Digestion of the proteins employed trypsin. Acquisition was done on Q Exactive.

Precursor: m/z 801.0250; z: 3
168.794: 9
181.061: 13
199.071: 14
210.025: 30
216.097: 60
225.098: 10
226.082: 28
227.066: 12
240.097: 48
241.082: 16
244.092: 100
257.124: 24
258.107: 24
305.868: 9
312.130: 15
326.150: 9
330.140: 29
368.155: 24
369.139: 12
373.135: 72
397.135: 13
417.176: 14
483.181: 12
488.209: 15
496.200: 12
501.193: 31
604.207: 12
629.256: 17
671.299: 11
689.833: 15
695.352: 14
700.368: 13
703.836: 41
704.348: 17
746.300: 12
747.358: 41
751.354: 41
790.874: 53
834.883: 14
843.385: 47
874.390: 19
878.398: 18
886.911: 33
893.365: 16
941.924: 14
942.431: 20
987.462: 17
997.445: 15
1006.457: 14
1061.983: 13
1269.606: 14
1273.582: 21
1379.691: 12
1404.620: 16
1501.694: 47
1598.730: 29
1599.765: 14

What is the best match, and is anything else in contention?
1. NEEQQSSPPMGQTLKEEASHSS (prob. 99%)

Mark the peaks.
216.097,a2
225.098,int SH
226.082,b2-H2O
227.066,b2-NH3
240.097,int EQ-H2O
244.092,b2
257.124,int QQ
258.107,int EQ
312.130,y3-H2O
330.140,y3
373.135,b3
417.176,y4
483.181,b4-H2O
488.209,y5
501.193,b4
629.256,b5
746.300,y7
751.354,y14 2+
790.874,y15-H2O 2+
834.883,y16-NH3 2+
843.385,y16 2+
874.390,y8
878.398,y17-NH3 2+
886.911,y17 2+
941.924,y18-H2O 2+
942.431,y18-NH3 2+
987.462,y9
1006.457,y19-NH3 2+
1273.582,y12
1404.620,y13
1501.694,y14
1598.730,y15

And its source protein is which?
Ribosomal protein L30 ferredoxin-like fold domain-containing protein (C3747_148g100, A0A2V2W7I2, Trypanosoma cruzi), residues 215 to 236; number of other genes with the same peptide: 2.

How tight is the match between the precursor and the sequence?
Theoretical m/z = 801.0239, thus error = +1.3 ppm.